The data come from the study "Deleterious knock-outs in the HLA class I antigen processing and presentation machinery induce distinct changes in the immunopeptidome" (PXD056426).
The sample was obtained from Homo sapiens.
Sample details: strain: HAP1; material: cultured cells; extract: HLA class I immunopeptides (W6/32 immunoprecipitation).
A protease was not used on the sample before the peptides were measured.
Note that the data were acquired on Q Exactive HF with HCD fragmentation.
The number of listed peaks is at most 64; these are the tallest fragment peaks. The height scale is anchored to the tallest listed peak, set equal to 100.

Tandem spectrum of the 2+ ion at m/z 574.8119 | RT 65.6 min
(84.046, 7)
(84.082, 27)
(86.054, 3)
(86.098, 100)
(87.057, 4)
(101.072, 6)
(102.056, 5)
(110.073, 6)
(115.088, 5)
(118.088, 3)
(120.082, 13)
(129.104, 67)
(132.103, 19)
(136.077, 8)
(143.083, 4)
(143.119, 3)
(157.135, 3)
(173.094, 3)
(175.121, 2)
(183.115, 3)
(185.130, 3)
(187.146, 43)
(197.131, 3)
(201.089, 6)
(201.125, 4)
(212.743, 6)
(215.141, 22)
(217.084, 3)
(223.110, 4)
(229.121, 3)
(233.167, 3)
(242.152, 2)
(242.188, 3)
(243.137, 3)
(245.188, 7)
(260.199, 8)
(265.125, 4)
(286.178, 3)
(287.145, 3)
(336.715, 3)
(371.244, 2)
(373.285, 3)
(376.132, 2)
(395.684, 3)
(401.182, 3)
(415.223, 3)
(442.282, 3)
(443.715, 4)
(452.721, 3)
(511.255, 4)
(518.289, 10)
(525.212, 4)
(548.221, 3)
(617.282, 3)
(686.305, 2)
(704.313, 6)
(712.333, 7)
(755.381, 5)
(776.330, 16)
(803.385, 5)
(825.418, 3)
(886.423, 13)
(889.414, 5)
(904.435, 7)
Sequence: KEEETSVTIL
Conf.: 0.99
Modified residues: none | Mass error: +10.4 ppm | From protein: Sperm surface protein Sp17 (SPA17, Q15506) | Location: 95-104 | Organism: Homo sapiens
Ions assigned: 132.10 (y1); 245.19 (y2); 617.28 (b5); 704.31 (b6); 803.39 (b7); 904.44 (b8); 452.72 (b8++); 686.31 (b6-H2O); 886.42 (b8-H2O); 443.72 (b8-H2O++); 84.05 (imm E-H2O); 84.08 (imm K-NH3); 86.10 (imm L/I); 102.06 (imm E)